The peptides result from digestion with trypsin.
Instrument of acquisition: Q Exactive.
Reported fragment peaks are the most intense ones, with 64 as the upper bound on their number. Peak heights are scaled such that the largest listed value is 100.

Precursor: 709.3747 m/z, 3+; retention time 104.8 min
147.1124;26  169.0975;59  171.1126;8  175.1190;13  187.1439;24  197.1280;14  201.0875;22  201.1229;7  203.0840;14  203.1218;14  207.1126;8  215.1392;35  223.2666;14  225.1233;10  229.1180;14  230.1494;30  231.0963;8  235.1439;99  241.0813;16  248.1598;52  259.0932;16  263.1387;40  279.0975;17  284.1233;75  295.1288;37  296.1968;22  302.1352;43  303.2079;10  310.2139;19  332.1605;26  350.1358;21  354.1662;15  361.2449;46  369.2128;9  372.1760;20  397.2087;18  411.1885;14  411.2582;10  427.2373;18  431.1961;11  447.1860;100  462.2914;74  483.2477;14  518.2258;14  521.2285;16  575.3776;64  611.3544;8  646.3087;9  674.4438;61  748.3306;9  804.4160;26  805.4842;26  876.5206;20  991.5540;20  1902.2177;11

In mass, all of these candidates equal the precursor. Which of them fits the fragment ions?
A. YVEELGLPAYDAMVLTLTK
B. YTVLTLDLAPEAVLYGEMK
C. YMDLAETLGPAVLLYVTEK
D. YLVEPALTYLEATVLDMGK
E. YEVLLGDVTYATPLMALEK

Best fit: A

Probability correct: 0.99
Matched peaks: [(147.11, "y1"), (248.16, "y2"), (361.24, "y3"), (462.29, "y4"), (575.38, "y5"), (674.44, "y6"), (805.48, "y7"), (876.52, "y8"), (991.55, "y9"), (263.14, "b2"), (521.23, "b4"), (804.42, "b7"), (230.15, "y2-18"), (235.14, "a2"), (169.10, "PA internal"), (171.11, "LG internal"), (187.14, "LT-28 internal"), (197.13, "LT-18 internal"), (201.12, "VE-28 internal"), (203.08, "AM internal"), (215.14, "LT internal"), (229.12, "VE internal"), (231.10, "EE-28 internal"), (241.08, "EE-18 internal"), (259.09, "EE internal"), (279.10, "YD internal"), (332.16, "PAY internal"), (350.14, "AYD internal"), (354.17, "EEL-18 internal"), (372.18, "EEL internal"), (447.19, "PAYD internal"), (518.23, "PAYDA internal")]